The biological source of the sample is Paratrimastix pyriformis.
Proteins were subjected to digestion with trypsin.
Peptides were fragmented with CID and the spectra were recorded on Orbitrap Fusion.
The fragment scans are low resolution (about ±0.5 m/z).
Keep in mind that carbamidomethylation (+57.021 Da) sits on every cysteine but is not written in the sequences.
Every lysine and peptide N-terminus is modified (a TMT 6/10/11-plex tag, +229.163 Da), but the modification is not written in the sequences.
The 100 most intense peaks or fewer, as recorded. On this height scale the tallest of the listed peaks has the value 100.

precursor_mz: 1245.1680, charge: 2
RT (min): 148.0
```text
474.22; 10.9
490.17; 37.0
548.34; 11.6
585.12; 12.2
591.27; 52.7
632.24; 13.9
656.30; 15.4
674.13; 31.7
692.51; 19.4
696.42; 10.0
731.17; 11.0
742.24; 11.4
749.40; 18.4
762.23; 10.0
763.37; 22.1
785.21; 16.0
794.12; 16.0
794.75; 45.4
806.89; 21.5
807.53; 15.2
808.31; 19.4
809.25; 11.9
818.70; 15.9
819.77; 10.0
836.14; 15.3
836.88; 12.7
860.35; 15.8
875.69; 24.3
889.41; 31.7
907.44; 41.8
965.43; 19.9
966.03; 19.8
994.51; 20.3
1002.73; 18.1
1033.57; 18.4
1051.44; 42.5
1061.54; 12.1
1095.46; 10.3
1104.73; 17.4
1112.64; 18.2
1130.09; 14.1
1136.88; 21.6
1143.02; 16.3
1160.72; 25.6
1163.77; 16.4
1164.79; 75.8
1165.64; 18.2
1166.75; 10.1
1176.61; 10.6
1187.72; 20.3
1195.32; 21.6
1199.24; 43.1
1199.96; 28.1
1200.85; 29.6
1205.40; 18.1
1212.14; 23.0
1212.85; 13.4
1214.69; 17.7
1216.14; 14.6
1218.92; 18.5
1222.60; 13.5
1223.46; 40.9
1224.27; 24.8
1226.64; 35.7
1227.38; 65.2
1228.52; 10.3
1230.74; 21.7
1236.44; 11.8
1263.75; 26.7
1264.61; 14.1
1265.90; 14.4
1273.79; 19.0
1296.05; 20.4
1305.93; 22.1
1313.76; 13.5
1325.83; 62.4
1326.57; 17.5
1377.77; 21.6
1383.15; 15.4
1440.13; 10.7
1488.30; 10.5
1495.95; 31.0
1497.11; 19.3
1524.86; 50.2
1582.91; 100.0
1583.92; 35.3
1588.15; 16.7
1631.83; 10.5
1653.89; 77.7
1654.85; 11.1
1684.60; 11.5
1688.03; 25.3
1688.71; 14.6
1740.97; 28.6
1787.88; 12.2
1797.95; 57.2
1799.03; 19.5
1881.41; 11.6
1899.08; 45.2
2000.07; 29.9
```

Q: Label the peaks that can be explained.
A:
1582.91  y14
1653.89  y15
1164.79  b10
1325.83  y11
1797.95  y17
591.27  b3
1524.86  b13
1899.08  y18
1051.44  b9
907.44  b7
490.17  b2
1226.64  y10
1583.92  y14 isotope
674.13  y6
889.41  b7-H2O
1495.95  y13
2000.07  y19
1740.97  y16
1263.75  b11
1688.03  b14
1377.77  b12
994.51  b8
965.43  y8
1799.03  y17 isotope
692.51  b4
1497.11  y13 isotope
749.40  b5
1033.57  b9-H2O
1112.64  y9
1165.64  b10 isotope
1264.61  b11 isotope
1236.44  precursor-H2O²⁺
1654.85  y15 isotope
474.22  y4

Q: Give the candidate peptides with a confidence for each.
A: {"FITTGSASGIVNFYQAESVLR": 0.99}